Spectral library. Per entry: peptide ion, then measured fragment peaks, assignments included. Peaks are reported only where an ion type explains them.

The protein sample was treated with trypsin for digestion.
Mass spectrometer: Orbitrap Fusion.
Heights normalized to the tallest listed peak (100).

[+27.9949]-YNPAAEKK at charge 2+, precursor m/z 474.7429
129.1017 37 y_1-H2O
130.0856 10 y_1-NH3
136.0751 17 imm(Y)
147.1121 19 y_1
164.0700 28 a_1
169.0964 9 internal PA
192.0649 8 b_1
240.1332 11 internal PAA
275.2068 16 y_2
278.1127 11 a_2
288.0965 13 b_2-H2O
306.1072 15 b_2
313.1863 8 y_6-H2O++
322.1913 52 y_6++
369.1757 16 internal PAAE
370.7000 12 y_7-NH3++
465.7354 14 precursor-H2O++
466.2350 15 precursor-H2O++ M+1
497.2711 10 internal PAAEK
546.3210 15 y_5
643.3739 100 y_6
Probability correct: 85%

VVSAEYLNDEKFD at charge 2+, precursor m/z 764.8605
136.0753 11 imm(Y)
159.0764 11 internal SA
171.1490 100 a_2
199.1442 54 b_2
268.1658 8 b_3-H2O
281.1138 20 y_2
286.1768 14 b_3
288.1201 19 internal SAE
339.2051 10 b_4-H2O
359.1219 6 internal NDE
387.1907 13 internal VSAE
409.2104 17 y_3
451.1866 8 internal SAEY
486.2587 7 b_5
487.2186 7 internal NDEK
538.2554 15 y_4
635.2751 8 y_5-H2O
653.2834 11 y_5
767.3289 31 y_6
880.4120 25 y_7
1043.4788 31 y_8
1172.5265 18 y_9
1243.5583 12 y_10
1313.5792 7 y_11-NH3
1330.5931 62 y_11
Probability correct: 99%